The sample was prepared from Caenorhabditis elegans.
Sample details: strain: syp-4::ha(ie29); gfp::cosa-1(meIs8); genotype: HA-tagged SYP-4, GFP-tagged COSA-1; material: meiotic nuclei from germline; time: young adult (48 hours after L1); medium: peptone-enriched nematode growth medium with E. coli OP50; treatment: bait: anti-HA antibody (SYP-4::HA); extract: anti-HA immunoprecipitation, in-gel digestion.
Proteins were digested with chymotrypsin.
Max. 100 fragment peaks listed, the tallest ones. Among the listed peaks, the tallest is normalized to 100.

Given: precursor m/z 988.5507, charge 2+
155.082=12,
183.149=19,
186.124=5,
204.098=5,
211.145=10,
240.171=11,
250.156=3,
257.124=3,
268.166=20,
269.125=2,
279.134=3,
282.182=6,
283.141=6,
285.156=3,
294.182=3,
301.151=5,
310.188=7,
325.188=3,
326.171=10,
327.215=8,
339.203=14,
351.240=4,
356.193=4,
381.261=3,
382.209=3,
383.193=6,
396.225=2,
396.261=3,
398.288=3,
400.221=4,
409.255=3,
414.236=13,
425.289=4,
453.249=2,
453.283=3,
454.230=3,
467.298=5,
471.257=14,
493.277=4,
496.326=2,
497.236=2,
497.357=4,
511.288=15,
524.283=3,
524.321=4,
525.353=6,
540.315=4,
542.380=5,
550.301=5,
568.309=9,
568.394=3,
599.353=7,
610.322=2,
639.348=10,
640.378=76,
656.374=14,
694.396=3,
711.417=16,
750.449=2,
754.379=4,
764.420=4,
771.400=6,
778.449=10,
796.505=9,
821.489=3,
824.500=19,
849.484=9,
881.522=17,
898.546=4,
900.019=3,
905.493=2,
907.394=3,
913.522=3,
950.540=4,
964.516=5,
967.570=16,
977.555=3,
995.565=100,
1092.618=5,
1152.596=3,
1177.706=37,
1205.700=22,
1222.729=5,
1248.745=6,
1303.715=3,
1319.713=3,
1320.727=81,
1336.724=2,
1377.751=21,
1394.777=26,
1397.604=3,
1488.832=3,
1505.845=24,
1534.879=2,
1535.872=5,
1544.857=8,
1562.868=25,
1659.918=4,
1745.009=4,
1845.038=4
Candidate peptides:
1) LGRVVDALGNPIDGKGPIAN (confidence 99%)
Calculated mass: 1975.0851 Da
Bonds covered: 15 of 19
Protein match: ATP synthase subunit alpha, mitochondrial (atp-1, Q9XXK1)
Position in protein: 132-151
Organism: Caenorhabditis elegans
Neutral mass: 1975.087 Da
Stretches of unproven order: L1-R3, A19-N20
Peak annotations:
mz,ion
155.082,int(GP)
183.149,int(PI-CO)
186.124,int(GK)
204.098,y2
211.145,int(PI)
268.166,int(GPI)
269.125,int(GNP)
282.182,int(PIA)
285.156,int(LGN)
301.151,int(DGK)
310.188,b3-NH3
325.188,int(NPI)
326.171,int(PID)
327.215,b3
339.203,int(GPIA)
356.193,int(ALGN)
382.209,int(LGNP)
383.193,int(PIDG)
396.225,y4-H2O
396.261,int(KGPI)
409.255,b4-NH3
414.236,y4
454.230,y5-NH3
471.257,y5
497.357,a5
511.288,int(PIDGK)
525.353,b5
568.309,int(PIDGKG)
599.353,y6
639.348,y7-NH3
640.378,b6
656.374,y7
694.396,b7-NH3
711.417,b7
754.379,y8-NH3
771.400,y8
796.505,a8
824.500,b8
881.522,b9
913.522,b19-H2O^2+
964.516,y10-NH3
967.570,a10
977.555,b10-H2O
995.565,b10
1092.618,b11
1152.596,y12
1177.706,a12
1205.700,b12
1320.727,b13
1336.724,y14
1377.751,b14
1488.832,b15-NH3
1505.845,b15
1534.879,a16
1544.857,b16-H2O
1562.868,b16
1659.918,b17